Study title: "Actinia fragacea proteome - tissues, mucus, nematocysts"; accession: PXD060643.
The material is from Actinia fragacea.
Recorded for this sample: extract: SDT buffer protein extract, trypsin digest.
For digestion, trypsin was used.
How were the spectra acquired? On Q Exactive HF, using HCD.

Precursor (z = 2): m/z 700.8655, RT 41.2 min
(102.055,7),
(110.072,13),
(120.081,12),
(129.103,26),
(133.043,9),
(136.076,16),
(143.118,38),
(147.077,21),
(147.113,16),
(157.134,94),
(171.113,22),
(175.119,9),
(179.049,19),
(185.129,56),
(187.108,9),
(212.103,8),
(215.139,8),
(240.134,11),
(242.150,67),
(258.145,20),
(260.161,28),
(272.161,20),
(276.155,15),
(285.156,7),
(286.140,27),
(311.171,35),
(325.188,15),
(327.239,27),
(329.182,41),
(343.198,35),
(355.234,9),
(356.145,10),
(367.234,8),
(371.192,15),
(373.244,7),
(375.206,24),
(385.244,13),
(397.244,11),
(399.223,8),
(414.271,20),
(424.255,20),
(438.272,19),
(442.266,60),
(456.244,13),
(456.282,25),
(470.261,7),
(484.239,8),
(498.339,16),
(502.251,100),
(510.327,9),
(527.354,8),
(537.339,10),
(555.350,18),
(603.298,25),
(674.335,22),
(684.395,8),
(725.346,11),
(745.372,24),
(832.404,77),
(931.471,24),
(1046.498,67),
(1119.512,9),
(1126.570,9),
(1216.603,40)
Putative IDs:
1) AIGIDVSAATPEEK	almost certain
Cleavages seen: 11 of 13
Source protein: PH domain-containing protein DDB_G0267786-like (LOC116298227, A0A6P8IC33)
Position in protein: 566-579
Observed mass: 1399.716 Da
Order taken from the database: A1-I2, P11-E12
Matched peaks: 502.251 y4; 157.134 a2; 832.404 y8; 1046.498 y10; 242.150 b3; 442.266 a5; 185.129 b2; 329.182 int. VSAA; 1216.603 y12; 143.118 int. IG-CO; 327.239 a4; 286.140 int. GID; 129.103 y1-H2O; 603.298 y5; 745.372 y7; 931.471 y9; 171.113 int. IG; 674.335 y6; 258.145 y2-H2O; 147.113 y1; 276.155 y2; 356.145 int. PEE; 187.108 int. VS; 355.234 b4; 484.239 y4-H2O; 399.223 int. IGID; 102.055 imm. E; 470.261 b5